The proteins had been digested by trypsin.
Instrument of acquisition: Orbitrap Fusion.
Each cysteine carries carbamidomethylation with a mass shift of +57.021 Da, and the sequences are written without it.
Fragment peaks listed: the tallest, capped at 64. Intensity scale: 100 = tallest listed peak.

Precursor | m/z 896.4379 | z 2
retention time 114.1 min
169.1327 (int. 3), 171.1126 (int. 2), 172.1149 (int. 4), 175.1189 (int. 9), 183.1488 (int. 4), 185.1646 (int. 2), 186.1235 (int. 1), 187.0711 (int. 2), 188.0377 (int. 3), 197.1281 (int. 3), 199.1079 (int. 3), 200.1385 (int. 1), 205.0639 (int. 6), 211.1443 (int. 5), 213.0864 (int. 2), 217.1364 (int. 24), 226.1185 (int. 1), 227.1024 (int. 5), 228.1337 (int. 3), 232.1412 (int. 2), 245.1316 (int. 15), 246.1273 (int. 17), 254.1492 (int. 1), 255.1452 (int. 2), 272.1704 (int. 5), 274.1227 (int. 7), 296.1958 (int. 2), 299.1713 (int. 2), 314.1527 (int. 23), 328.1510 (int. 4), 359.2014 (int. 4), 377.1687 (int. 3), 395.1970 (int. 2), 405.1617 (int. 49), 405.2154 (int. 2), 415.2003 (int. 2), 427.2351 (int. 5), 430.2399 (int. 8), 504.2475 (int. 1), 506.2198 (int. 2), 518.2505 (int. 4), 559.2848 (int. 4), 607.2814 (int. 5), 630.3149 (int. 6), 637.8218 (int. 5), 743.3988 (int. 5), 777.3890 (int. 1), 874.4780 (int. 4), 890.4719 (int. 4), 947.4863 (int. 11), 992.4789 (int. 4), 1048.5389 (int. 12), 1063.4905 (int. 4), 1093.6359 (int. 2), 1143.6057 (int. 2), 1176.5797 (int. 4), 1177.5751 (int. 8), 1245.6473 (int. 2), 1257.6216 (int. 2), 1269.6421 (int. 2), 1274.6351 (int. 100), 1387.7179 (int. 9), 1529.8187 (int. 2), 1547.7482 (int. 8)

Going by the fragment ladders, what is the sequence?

Precursor at m/z 896.4379 and 2+, hence neutral mass 1790.861 Da.

y series, C-terminal residue first, counted from water plus a proton (19.018):
y1 175.1189: +156.1011 = R
y2 272.1704: +97.0515 = P
y3 359.2014: +87.0310 = S
y4 430.2399: +71.0385 = A
y5 559.2848: +129.0449 = E
y6 630.3149: +71.0301 = A
y7 743.3988: +113.0839 = L/I
y8 890.4719: +147.0731 = F
y9 947.4863: +57.0144 = G
y10 1048.5389: +101.0526 = T
y11 1177.5751: +129.0362 = E
y12 1274.6351: +97.0600 = P
y13 1387.7179: +113.0828 = L/I
y14 1547.7482: +160.0303 = C(+57.02)
Last y -> MH+ (whole peptide): 244.12 = a gap that may be F + P, or L/I + M (this step gives no order)

b ions read from the N-terminal end; the starting point is a proton (1.007):
b2 245.1316: +244.1243 = a gap that may be F + P, or L/I + M (this step gives no order)
b3 405.1617: +160.0301 = C(+57.02)
b4 518.2505: +113.0888 = L/I

So far the sequence reads <gap 244.1243>CLPETGFLAEASPR, with masses in place of the unread parts. L is written for L/I.

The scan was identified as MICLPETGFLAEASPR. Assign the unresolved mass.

244.1243: MI, 244.125 by calculation
Its calculated mass is 1790.870 Da, and the precursor gives 1790.861.

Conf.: 99%
Fragment matches:
m/z 1274.64: y12
m/z 405.16: b3
m/z 217.14: a2
m/z 246.13: IC-CO internal
m/z 245.13: b2
m/z 1048.54: y10
m/z 947.49: y9
m/z 1387.72: y13
m/z 175.12: y1
m/z 1177.58: y11
m/z 430.24: y4
m/z 1547.75: y14
m/z 274.12: IC internal
m/z 630.31: y6
m/z 227.10: PE internal
m/z 743.40: y7
m/z 272.17: y2
m/z 211.14: LP internal
m/z 637.82: y12 2+
m/z 359.20: y3
m/z 328.15: PET internal
m/z 518.25: b4
m/z 559.28: y5
m/z 890.47: y8
m/z 183.15: LP-CO internal
m/z 199.11: PE-CO internal
m/z 377.17: a3
m/z 1257.62: y12-NH3
m/z 255.15: y2-NH3